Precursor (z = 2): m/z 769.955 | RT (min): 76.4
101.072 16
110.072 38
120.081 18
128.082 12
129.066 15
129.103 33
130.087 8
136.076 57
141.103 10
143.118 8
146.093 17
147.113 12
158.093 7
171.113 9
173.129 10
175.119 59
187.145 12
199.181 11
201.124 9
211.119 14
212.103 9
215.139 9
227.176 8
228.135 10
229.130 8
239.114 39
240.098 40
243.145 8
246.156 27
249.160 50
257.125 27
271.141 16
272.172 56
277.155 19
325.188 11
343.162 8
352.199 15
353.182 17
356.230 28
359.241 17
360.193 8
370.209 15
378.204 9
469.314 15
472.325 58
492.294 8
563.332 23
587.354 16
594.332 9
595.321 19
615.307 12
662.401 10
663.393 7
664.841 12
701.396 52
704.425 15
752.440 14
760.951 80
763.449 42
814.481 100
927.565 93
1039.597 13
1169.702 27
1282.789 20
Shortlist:
* QQLK[GG]IINDLLAR (firm)
Elemental formula: C67H119N21O20 | Calculated monoisotopic mass: 1537.8940 Da | Bond coverage: 10 of 11 | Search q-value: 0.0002 | Protein match: DNA replication ATP-dependent helicase/nuclease DNA2 (DNA2, P51530) | Position in protein: 945-956 | Taxon: Homo sapiens | Neutral mass: 1537.895 Da
Fragment matches:
mz,ion
101.072,a1+
158.093,y1-NH3+
175.119,y1+
199.181,int(II-CO)
227.176,int(II)
228.135,int(IN)
229.130,a2+
239.114,b2-H2O+
240.098,b2-NH3+
246.156,y2+
257.125,b2+
343.162,int(IND)
352.199,b3-H2O+
353.182,b3-NH3+
356.230,int(LK[GG])
359.241,y3+
370.209,b3+
469.314,int(LK[GG]I)
472.325,y4+
587.354,y5+
594.332,b4-H2O+
595.321,b4-NH3+
701.396,y6+
760.951,precursor-H2O++
814.481,y7+
927.565,y8+
1169.702,y9+
1282.789,y10+

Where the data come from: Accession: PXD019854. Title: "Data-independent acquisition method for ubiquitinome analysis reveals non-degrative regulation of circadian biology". Species: Homo sapiens. Experimental condition: strain: U2OS; material: cells; treatment: MG132 (proteasome inhibitor); dose: 10 µM; time: 4 h; medium: DMEM with 10% fetal bovine serum; extract: diGly (K-ε-GG) antibody enrichment; fraction: pool P1. Proteins were proteolysed with trypsin. Instrument used: Q Exactive. Fragmentation used: HCD.